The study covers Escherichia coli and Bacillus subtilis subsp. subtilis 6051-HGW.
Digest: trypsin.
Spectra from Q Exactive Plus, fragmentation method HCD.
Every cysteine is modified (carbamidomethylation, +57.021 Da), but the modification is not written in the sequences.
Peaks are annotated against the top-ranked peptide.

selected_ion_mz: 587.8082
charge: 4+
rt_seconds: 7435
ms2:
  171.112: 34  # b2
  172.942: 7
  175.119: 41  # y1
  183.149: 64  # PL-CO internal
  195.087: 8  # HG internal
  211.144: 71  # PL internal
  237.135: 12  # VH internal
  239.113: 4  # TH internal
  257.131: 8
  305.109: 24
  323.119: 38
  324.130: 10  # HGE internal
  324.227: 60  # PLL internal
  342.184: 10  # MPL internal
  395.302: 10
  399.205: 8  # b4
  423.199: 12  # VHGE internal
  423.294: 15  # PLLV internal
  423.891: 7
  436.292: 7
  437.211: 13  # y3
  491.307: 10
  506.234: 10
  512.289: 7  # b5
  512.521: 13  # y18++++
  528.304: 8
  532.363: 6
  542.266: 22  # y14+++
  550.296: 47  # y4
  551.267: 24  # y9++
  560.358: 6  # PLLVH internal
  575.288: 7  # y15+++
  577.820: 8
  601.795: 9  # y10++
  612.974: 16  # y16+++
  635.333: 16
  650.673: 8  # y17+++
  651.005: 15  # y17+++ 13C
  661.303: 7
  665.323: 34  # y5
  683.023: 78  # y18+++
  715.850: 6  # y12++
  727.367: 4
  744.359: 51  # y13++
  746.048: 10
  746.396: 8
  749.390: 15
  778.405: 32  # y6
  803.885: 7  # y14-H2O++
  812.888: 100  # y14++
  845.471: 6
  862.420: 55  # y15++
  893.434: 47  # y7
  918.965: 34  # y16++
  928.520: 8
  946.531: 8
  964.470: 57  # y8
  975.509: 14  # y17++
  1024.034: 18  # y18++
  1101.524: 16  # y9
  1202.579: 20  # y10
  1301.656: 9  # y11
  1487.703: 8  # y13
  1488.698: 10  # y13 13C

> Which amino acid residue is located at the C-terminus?
R, arginine.

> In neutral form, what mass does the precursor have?
2347.204 Da, found by subtracting 1.00728 from the m/z and multiplying the difference by 4.

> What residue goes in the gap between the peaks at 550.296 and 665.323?
gap=115.027; residue=aspartate (D); residue mass=115.027

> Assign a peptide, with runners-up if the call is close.
IGMPLLVHGEVTHADIDIFDR, 0.99